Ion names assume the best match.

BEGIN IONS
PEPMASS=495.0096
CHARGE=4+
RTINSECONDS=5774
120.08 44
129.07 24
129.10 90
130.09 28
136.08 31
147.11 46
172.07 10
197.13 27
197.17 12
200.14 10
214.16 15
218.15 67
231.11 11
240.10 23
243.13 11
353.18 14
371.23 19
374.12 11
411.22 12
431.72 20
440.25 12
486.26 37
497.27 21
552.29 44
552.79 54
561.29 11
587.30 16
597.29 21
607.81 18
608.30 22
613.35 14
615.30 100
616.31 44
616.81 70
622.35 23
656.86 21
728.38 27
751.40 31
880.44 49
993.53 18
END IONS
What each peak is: 147.11 -> y1 +K, 218.15 -> y2 +A, 622.35 -> y5 +KFE, 751.40 -> y6 +E, 880.44 -> y7 +E, 993.53 -> y8 +I, 497.27 -> y8++, 561.29 -> y9++ +Q, 371.23 -> b3 +KLE, 486.26 -> b4 +D, 615.30 -> b5 +E, 728.38 -> b6 +L, 129.10 -> y1-H2O, 130.09 -> y1-NH3, 200.14 -> y2-H2O, 431.72 -> y7-H2O++, 552.29 -> y9-H2O++, 552.79 -> y9-NH3++, 616.31 -> y10-H2O++, 616.81 -> y10-NH3++, 597.29 -> b5-H2O, 587.30 -> a5, 243.13 -> int. LE, 374.12 -> int. EDE, 120.08 -> immonium F
Candidates, best first:
1. KLEDELQQIEEKFEAK (confident)
PTMs: none | Chemical formula: C87H141N21O31 | Precursor error: -0.5 ppm | Matched intensity: 77% | Backbone bonds with an ion: 11 of 15 | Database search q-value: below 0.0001 | Protein: SWI/SNF-related matrix-associated actin-dependent regulator of chromatin subfamily E member 1-like isoform X1 (LOC113500358, A0A7E5W8B8) | Location: 321-336 | Species: Trichoplusia ni | Neutral mass: 1976.009 Da | Stretches of unproven order: K1-E3, K12-E14

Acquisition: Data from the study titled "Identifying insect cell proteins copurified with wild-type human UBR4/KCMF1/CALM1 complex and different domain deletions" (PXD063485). Sample organism: Trichoplusia ni. Sample conditions: strain: High Five cells; material: purified recombinant human UBR4/KCMF1/CALM1 complex with copurified insect proteins; extract: HisTrap affinity and size-exclusion purification. Proteolytic enzyme: trypsin. Mass spectrometer: Orbitrap Exploris 480. Fragmentation method: HCD.